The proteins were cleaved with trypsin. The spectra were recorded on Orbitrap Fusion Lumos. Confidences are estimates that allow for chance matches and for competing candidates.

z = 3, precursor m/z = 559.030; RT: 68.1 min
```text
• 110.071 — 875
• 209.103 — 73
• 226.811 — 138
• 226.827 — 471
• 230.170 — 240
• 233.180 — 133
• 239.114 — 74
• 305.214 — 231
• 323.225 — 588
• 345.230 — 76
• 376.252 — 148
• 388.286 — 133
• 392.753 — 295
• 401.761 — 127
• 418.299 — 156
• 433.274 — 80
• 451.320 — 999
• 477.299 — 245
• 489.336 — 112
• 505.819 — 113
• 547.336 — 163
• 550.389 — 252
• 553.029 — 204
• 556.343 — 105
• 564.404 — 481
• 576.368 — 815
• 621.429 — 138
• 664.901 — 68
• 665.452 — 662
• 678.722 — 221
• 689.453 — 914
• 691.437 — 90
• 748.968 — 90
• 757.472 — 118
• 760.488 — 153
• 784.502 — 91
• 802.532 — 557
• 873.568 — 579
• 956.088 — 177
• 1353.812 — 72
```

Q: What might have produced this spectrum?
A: (tmtpro)-ATVILAHTIK(tmtpro) [99%]

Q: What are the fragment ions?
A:
* 110.071 = immonium H
* 209.103 = internal AH
* 239.114 = internal HT
* 305.214 = cleaved tag
* 376.252 = b1
* 392.753 = y4-H2O(2+)
* 401.761 = y4(2+)
* 451.320 = y1
* 477.299 = b2
* 505.819 = b7(2+)
* 547.336 = b8-H2O(2+)
* 553.029 = parent-H2O(3+)
* 556.343 = b8(2+)
* 564.404 = y2
* 576.368 = b3
* 665.452 = y3
* 689.453 = b4
* 784.502 = y4-H2O
* 802.532 = b5
* 873.568 = b6

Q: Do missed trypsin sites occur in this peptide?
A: Missed sites: 0.